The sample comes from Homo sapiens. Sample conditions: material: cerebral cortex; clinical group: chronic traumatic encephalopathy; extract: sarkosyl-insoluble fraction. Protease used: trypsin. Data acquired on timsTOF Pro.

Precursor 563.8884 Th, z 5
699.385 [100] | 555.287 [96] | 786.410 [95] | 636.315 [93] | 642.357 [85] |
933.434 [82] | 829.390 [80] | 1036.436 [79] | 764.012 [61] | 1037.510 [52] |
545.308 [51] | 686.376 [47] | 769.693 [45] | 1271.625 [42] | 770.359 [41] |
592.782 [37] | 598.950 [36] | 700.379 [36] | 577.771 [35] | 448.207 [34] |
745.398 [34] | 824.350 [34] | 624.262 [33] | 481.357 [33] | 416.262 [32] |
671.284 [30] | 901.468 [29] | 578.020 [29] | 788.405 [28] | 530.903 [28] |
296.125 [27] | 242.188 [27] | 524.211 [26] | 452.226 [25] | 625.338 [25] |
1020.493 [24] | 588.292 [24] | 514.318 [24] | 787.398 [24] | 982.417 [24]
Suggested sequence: KIPAVPNGTAAHGEAEPHGGHSGPELQR isolated at M+1
Confidence: low, 50%
Not ruled out: KIPAVPN[Deamidated]GTAAHGEAEPHGGHSGPELQR, very low, 35%; another sequence or form, very low, 15%
A deamidated peptide is hard to tell from a heavier isotope of the unmodified one.
From protein: Sodium-driven chloride bicarbonate exchanger (SLC4A10, Q6U841) | Protein's organism: Homo sapiens | Observed mass: 2814.406 Da (M+1 peak)
Labelled peaks (first sequence): 699.385: y6 | 786.410: y7 | 636.315: y12^2 | 642.357: y5 | 933.434: y18^2 | 829.390: y16^2 | 1037.510: y10 | 545.308: y4 | 1271.625: y12 | 598.950: y17^3 | 416.262: y3 | 242.188: b2 | 625.338: y5-NH3 | 1020.493: y10-NH3